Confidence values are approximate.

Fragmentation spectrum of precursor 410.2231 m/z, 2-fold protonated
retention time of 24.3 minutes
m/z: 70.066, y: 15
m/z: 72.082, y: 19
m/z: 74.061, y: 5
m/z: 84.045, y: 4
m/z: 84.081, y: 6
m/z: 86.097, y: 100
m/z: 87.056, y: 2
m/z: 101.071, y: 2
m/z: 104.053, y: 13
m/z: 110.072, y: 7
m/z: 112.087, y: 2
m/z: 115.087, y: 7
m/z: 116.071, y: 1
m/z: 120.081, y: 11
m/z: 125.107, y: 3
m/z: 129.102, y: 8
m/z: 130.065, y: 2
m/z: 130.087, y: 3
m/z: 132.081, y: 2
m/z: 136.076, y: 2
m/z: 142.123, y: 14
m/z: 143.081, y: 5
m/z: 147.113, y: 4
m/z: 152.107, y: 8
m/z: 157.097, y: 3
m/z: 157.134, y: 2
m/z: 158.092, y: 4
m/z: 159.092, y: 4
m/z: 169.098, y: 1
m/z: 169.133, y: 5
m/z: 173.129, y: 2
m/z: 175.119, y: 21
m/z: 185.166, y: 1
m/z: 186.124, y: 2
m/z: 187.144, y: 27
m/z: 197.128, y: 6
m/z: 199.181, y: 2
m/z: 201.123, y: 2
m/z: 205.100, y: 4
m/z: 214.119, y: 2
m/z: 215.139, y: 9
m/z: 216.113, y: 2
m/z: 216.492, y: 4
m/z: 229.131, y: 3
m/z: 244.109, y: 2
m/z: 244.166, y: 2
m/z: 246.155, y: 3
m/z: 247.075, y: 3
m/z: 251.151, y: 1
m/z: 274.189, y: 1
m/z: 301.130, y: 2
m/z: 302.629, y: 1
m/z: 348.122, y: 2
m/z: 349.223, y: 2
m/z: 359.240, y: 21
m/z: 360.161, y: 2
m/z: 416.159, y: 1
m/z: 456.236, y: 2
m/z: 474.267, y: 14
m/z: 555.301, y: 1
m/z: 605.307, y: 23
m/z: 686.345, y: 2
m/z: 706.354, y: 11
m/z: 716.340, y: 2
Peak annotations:
175.119 → y1 +R
246.155 → y2 +A
359.240 → y3 +L
474.267 → y4 +D
605.307 → y5 +M
706.354 → y6 +T
215.139 → b2 +LT
158.092 → y1-NH3
229.131 → y2-NH3
197.128 → b2-H2O
187.144 → a2
247.075 → internal-MD
348.122 → internal-TMD
360.161 → internal-MDL
74.061 → imm T
86.097 → imm L/I
104.053 → imm M
112.087 → imm R-NH3
Peptide call: LTMDLAR
How sure: almost certain
Other possibilities: none in contention
Formula: C34H62N10O11S
Precursor error: -0.5 ppm
Intensity explained: 60%
Bonds covered: 6 of 6
From protein: Glycoside hydrolase subgroup catalytic core (EmuJ_000059500, A0A087VXG1)
Residues: 440-446
Stretches of unproven order: none

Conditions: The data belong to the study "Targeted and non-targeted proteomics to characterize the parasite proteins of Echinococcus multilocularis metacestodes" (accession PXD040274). The sample under study is from Echinococcus multilocularis. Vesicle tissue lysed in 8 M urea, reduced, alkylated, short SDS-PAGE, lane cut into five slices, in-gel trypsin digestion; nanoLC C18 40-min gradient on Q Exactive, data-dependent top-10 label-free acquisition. Experimental condition: material: metacestode vesicle tissue; method: nanoLC C18, Q Exactive, data-dependent label-free. Digestion of the proteins employed trypsin. Fragmentation technique: HCD.